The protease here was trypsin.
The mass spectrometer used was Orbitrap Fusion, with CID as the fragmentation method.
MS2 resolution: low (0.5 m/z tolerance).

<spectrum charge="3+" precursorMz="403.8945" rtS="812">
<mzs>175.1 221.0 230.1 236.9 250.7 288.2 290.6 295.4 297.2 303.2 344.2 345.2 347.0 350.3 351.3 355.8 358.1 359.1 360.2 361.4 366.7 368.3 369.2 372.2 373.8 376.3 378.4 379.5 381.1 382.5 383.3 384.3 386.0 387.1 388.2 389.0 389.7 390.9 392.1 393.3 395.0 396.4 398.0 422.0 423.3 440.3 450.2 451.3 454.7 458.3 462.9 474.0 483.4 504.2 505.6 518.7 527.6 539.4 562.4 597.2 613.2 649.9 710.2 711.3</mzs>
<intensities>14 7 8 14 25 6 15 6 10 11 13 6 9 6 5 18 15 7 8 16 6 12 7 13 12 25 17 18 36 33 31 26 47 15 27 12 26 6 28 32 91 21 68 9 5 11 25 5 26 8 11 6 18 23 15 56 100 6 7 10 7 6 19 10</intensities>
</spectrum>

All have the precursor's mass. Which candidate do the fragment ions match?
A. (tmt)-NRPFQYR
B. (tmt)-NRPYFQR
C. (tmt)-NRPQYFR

Candidate B.

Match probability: 99%
Fragment matches:
ion	m/z
y1 +R	175.1
y2 +Q	303.2
y3 +F	450.2
y4 +Y	613.2
y5 +P	710.2
y5²⁺	355.8
b1 +(tmt)-N	344.2
b2²⁺ +R	250.7
b4²⁺ +PY	381.1
b6²⁺ +FQ	518.7
parent-H2O³⁺	398.0
y3 M+1	451.3
y5 M+1	711.3